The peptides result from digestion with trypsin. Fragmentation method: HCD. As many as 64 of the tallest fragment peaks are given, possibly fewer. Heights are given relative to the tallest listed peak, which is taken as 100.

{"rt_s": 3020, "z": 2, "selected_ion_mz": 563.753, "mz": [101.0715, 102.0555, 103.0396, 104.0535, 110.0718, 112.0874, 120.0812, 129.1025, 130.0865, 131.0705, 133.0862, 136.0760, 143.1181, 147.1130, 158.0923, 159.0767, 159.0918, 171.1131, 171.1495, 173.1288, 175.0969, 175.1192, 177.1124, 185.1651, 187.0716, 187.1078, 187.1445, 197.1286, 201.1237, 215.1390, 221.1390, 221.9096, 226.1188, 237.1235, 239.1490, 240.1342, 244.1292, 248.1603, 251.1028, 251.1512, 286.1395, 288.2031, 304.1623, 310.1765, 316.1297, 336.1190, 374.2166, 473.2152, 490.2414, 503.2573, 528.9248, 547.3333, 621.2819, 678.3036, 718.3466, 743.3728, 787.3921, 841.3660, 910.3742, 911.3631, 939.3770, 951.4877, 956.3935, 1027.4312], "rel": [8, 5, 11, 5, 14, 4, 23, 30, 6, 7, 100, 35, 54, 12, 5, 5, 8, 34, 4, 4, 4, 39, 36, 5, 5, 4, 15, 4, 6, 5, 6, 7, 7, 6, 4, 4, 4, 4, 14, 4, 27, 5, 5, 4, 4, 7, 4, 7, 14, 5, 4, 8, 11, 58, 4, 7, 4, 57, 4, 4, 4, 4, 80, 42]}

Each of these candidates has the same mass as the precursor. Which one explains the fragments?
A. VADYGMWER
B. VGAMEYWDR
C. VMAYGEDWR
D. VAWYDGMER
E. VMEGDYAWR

VADYGMWER, candidate A. Count of matched b and y ions: 10 for A, 2 for B, 2 for C, 5 for D and 2 for E.

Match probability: 99%
Annotated peaks: 102.0555: imm E; 104.0535: imm M; 112.0874: imm R-NH3; 136.0760: imm Y; 143.1181: a(2); 158.0923: y(1)-NH3; 159.0767: int AD-CO; 159.0918: imm W; 171.1131: b(2); 175.1192: y(1); 187.0716: int AD; 286.1395: b(3); 304.1623: y(2); 316.1297: int WE; 336.1190: int DYG; 473.2152: y(3)-NH3; 490.2414: y(3); 621.2819: y(4); 678.3036: y(5); 841.3660: y(6); 956.3935: y(7); 1027.4312: y(8)